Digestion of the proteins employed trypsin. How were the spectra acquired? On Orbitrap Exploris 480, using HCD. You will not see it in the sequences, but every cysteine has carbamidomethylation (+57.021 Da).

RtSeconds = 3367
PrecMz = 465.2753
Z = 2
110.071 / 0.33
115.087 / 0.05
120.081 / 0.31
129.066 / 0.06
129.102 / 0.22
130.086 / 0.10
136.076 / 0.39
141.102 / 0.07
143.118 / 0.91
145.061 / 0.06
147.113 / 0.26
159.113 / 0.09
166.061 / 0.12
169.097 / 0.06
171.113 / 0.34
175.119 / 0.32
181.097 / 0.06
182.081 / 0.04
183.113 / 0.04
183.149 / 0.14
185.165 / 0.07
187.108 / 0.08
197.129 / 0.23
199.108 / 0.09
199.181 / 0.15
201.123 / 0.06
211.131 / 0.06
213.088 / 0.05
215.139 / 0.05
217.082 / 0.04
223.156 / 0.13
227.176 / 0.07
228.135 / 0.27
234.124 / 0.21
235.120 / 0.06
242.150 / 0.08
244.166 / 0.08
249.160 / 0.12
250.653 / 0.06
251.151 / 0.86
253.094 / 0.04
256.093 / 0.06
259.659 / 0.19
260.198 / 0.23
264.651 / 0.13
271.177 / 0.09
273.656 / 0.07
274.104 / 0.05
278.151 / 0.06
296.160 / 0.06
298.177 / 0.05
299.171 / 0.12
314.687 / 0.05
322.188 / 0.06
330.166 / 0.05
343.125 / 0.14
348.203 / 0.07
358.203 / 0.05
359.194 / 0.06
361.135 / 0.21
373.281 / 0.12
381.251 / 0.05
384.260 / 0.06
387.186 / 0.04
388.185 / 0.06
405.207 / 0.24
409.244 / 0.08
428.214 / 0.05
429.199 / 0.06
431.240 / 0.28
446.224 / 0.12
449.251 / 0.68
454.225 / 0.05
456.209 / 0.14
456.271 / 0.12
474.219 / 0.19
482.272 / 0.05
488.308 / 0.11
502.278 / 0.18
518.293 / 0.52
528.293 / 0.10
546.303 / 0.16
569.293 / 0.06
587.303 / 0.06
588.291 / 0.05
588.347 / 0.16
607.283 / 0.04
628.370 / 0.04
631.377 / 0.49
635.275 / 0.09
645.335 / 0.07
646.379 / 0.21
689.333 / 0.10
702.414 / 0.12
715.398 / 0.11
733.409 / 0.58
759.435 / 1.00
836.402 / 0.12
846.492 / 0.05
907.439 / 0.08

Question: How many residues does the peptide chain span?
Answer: Number of residues: 9.

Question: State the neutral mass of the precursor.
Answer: 928.536 Da, found by subtracting 1.00728 from the m/z and multiplying the difference by 2.

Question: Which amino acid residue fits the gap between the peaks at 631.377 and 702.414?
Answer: Between the peaks lies a gap of 71.037, matching alanine (A), for which the residue mass is 71.037.

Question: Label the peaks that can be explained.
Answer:
  175.12 y1
  405.21 y3
  518.29 y4
  631.38 y5
  702.41 y6
  759.44 y7
  171.11 b2
  228.14 b3
  299.17 b4
  388.19 y3-NH3
  143.12 a2
  271.18 a4
  456.27 prec-H2O++
  242.15 internal LGA

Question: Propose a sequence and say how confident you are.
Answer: GLGALITER [0.99]
Probable co-eluting peptide: LHPTPISGTDLLK, 3+, precursor 464.60. Ions: y1 147.11, b2 251.15, y2 260.20, b3 348.20, y3 373.28, b4 449.25, y4 488.31, b5 546.30, y6 646.38, y7 733.41, y8 846.49